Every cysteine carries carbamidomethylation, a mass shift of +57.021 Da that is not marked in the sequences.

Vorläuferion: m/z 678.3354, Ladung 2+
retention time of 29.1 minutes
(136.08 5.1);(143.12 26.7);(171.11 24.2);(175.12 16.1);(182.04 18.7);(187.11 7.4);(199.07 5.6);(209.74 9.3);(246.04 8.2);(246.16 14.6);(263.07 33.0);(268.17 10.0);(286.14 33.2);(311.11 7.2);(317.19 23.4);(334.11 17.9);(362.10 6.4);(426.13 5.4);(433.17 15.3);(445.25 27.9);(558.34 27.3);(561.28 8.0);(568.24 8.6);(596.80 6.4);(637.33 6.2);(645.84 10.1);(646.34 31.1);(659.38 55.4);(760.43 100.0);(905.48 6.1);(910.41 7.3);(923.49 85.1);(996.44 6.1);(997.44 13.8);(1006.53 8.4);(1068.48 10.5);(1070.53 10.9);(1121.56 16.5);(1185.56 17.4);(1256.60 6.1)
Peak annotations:
y1: 175.12
y2: 246.16
y3: 317.19
y4: 445.25
y5: 558.34
y6: 659.38
y7: 760.43
y8: 923.49
y9: 1070.53
y10: 1185.56
y11: 1256.60
b2: 171.11
b3: 286.14
b4: 433.17
y8-H2O: 905.48
y9-CH4SO: 1006.53
y10-CH4SO: 1121.56
a2: 143.12
precursor-CH4SO 2+: 646.34
int DM[Oxidation]: 263.07
int M[Oxidation]Y: 311.11
int ADM[Oxidation]: 334.11
int DM[Oxidation]Y: 426.13
immonium Y: 136.08
What it could be:
#1 VADM[Oxidation]YTTLQAAR (secure)
Molecular formula: C57H94N16O20S; Theoretical neutral mass: 1354.6551 Da; Error: +0.8 ppm; Explained intensity: 81%; Neutral mass: 1354.656 Da; Residues whose order the peaks leave open: none

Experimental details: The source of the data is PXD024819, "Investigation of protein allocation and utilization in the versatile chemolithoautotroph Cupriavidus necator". In terms of species, the sample is from Cupriavidus necator H16. For digestion, trypsin was used. Mass spectrometer: Q Exactive HF. Fragmentation method: HCD.